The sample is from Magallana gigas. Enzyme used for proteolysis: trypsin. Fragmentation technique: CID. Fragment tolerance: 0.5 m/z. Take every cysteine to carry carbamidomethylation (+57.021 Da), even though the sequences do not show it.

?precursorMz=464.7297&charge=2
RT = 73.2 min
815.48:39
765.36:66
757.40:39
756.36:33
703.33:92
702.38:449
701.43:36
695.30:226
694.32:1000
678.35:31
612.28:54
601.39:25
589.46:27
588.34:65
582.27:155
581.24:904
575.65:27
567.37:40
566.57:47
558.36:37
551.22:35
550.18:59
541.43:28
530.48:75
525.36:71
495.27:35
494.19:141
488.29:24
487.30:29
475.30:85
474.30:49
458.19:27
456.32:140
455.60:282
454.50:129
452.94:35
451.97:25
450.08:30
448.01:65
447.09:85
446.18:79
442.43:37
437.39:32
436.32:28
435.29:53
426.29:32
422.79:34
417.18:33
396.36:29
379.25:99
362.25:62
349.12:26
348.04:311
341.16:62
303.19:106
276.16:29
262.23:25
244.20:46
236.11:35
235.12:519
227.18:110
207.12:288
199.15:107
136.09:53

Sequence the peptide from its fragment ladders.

Precursor at m/z 464.7297 and 2+, hence neutral mass 927.445 Da.

y fragments, read from the C-terminus, starting with one water and one proton (19.018):
y(n) 379.25: +360.23 = a stretch that the mass alone does not identify
y(n) 494.19: +114.94 = D
y(n) 581.24: +87.05 = S
y(n) 694.32: +113.08 = L/I
y(n) 765.36: +71.04 = A
The last y ion falls 163.09 short of MH+, which corresponds to Y

b ladder from the N-terminus, baseline proton = 1.007:
b2 235.12: +234.11 = a gap consistent with A + Y, or F + S, or H + P, or M(+15.99) + S
b4 435.29: +200.17 = a gap consistent with A + E, or L/I + S, or T + V
b5 550.18: +114.89 = D
Last b ion to whole peptide (MH+, less water): 360.26 = a stretch that the mass alone does not identify

That gives YALSD<gap 360.23>; these steps do not settle the rest. Mass does not tell L from I, so L stands for either.

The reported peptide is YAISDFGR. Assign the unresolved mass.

360.23: FGR, 360.191 by calculation
Peptide mass: 927.445 Da (calculated).

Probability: 99%
Interpreted peaks: a2 207.12; b2 235.12; b3 or y6++ 348.04; y3-NH3 362.25; y3 379.25; b4-H2O 417.18; b4 435.29; precursor-H2O++ 455.60; y4 494.19; y4 isotope 495.27; b5 550.18; y5 581.24; y5 isotope 582.27; y6 694.32; y6 isotope 695.30; y7 765.36